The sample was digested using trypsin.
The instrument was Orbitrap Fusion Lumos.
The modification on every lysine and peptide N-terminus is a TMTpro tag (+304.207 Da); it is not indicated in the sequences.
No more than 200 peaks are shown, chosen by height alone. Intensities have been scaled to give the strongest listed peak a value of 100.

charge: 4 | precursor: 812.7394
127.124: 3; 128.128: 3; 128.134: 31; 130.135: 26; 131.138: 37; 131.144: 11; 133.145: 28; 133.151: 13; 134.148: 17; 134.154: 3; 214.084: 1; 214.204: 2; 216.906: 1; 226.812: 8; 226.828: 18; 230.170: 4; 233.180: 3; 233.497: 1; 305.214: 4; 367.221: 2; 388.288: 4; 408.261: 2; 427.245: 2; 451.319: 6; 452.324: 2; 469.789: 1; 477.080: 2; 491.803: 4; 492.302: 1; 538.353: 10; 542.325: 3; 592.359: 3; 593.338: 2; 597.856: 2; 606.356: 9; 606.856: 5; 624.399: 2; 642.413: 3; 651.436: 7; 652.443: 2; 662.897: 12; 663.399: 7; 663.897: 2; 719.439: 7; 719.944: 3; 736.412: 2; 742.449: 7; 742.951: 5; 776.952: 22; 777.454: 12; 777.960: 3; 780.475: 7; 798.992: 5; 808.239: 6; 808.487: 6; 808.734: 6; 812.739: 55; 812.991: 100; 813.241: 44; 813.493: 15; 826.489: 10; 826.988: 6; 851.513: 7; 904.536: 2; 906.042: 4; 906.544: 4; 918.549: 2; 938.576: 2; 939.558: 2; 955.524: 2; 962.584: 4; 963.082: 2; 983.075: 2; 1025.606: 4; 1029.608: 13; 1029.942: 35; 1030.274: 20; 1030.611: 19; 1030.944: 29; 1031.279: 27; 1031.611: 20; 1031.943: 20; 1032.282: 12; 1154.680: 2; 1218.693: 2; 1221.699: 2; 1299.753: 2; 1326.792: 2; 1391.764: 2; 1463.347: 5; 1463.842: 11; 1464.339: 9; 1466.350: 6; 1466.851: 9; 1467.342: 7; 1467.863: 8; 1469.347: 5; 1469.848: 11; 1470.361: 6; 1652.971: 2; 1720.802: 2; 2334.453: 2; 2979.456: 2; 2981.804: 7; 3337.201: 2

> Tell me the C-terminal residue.
Lysine (K)

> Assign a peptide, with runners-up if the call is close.
MNKTQLIDVIAEKAELSK (prob. 99%)

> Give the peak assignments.
127.124 → tag reporter
128.128 → tag reporter
128.134 → tag reporter
130.135 → tag reporter
131.138 → tag reporter
131.144 → tag reporter
133.145 → tag reporter
133.151 → tag reporter
134.148 → tag reporter
134.154 → tag reporter
305.214 → whole tag
408.261 → a1
451.319 → y1
452.324 → y1 M+1
491.803 → b3(2+)
492.302 → b3(2+) M+1
538.353 → y2
542.325 → b4(2+)
606.356 → b5(2+)
606.856 → b5(2+) M+1
642.413 → y6(2+)
651.436 → y3
652.443 → y3 M+1
662.897 → b6(2+)
663.399 → b6(2+) M+1
663.897 → b6(2+) M+2
719.439 → b7(2+)
719.944 → b7(2+) M+1
742.449 → y8(2+)
742.951 → y8(2+) M+1
776.952 → b8(2+)
777.454 → b8(2+) M+1
777.960 → b8(2+) M+2
780.475 → y4
798.992 → y9(2+)
808.239 → parent-H2O(4+)
808.487 → parent-NH3(4+)
808.734 → parent-NH3(4+) M+1
812.739 → parent(4+)
812.991 → parent(4+) M+1
813.241 → parent(4+) M+2
813.493 → parent(4+) M+3
826.489 → b9(2+)
826.988 → b9(2+) M+1
851.513 → y5
906.042 → y11(2+)
906.544 → y11(2+) M+1
918.549 → b11(2+)
962.584 → y12(2+)
963.082 → y12(2+) M+1
983.075 → b12(2+)

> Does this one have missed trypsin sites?
Missed cleavages: 2; C-terminal to K3 and K13.